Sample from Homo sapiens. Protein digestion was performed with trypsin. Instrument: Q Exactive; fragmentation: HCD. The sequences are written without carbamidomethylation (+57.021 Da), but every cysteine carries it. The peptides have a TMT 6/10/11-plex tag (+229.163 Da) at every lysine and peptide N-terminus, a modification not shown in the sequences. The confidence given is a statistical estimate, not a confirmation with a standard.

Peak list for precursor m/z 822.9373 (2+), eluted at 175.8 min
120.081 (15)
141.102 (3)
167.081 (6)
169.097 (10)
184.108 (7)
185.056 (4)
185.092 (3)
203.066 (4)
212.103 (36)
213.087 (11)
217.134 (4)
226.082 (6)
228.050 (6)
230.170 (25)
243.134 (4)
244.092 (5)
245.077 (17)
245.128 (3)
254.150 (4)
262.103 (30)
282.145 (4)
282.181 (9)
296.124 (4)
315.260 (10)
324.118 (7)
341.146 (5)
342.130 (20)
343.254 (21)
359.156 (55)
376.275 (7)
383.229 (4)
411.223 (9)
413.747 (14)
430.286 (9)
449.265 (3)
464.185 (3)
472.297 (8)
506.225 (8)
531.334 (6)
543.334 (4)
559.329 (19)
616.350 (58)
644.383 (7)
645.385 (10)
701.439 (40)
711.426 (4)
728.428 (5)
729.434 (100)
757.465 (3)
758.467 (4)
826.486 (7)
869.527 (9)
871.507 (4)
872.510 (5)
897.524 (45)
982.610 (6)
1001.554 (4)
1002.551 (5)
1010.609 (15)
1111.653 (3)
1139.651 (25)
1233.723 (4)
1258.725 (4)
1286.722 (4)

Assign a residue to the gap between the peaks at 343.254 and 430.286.
The difference is 87.032, which corresponds to serine (S), residue mass 87.032.

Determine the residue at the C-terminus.
Glutamate (E)

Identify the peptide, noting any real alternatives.
1. ISEGLPALEFPNE (0.99)

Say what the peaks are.
F immonium 120.081, internal PA-28 141.102, internal PA 169.097, internal PN-28 184.108, internal PN 212.103, internal FP-28 217.134, intact tag 230.170, internal LE 243.134, y2-18 244.092, y2-17 245.077, internal FP 245.128, y2 262.103, internal LPA 282.181, a1 315.260, y3-18 341.146, y3-17 342.130, b1 343.254, y3 359.156, internal PALE 411.223, b2 430.286, y4 506.225, a3 531.334, b3 559.329, b4 616.350, a5 701.439, b5-18 711.426, b5 729.434, b6 826.486, a7 869.527, b7 897.524, a8 982.610, b8 1010.609, a9 1111.653, b9 1139.651, a10 1258.725, b10 1286.722

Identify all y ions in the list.
y2, y3 and y4.